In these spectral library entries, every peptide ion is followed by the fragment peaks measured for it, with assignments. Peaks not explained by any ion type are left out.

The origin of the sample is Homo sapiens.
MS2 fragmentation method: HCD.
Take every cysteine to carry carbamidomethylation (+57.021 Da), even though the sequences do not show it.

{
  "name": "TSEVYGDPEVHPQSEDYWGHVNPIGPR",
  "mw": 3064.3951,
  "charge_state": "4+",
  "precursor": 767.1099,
  "mz": [110.072,136.076,143.118,161.092,171.077,171.113,189.087,217.082,227.103,300.120,318.130,336.120,389.203,417.199,445.256,463.233,473.766,539.331,648.338,653.375,663.649,752.444,772.040,829.390,883.744,916.768,926.444,946.524,985.966,994.974,1132.604,1157.562],
  "intensity": [0.147,0.359,0.210,0.190,0.422,0.278,0.319,0.143,0.130,0.817,0.634,0.152,0.183,0.303,0.173,0.180,0.141,0.320,0.202,0.559,0.122,0.379,1.000,0.470,0.736,0.144,0.849,0.343,0.164,0.262,0.136,0.215],
  "label": ["imm H","imm Y","int. IG-CO","a2","b2-H2O","int. IG","b2","int. SE","int. PE","b3-H2O","b3","int. YGD","a4","b4","y8²⁺","int. PEVH","y9²⁺","y5","y11²⁺","y6","y17³⁺","y7","y20³⁺","y22³⁺","y23³⁺","y24³⁺","y16²⁺","y9","y17-H2O²⁺","y17²⁺","y10","y20²⁺"]
}
Posterior probability: 0.99

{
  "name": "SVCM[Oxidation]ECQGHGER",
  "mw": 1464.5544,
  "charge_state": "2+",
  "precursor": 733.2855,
  "mz": [159.113,175.120,187.108,347.140,361.183,498.241,555.264,560.213,608.237,631.728,640.234,683.328,701.285,724.290,843.355,972.398,1055.437,1119.432,1215.457,1279.468],
  "intensity": [0.344,0.252,0.062,0.203,0.380,0.112,0.367,0.067,0.413,0.219,1.000,0.102,0.451,0.232,0.425,0.242,0.114,0.093,0.090,0.110],
  "label": ["a2","y1","b2","b3","y3","y4","y5","y9²⁺","y10-CH4SO²⁺","y10-NH3²⁺","y10²⁺","y6","parent-CH4SO²⁺","parent-H2O²⁺","y7","y8","y9-CH4SO","y9","y10-CH4SO","y10"]
}
Posterior probability: 0.99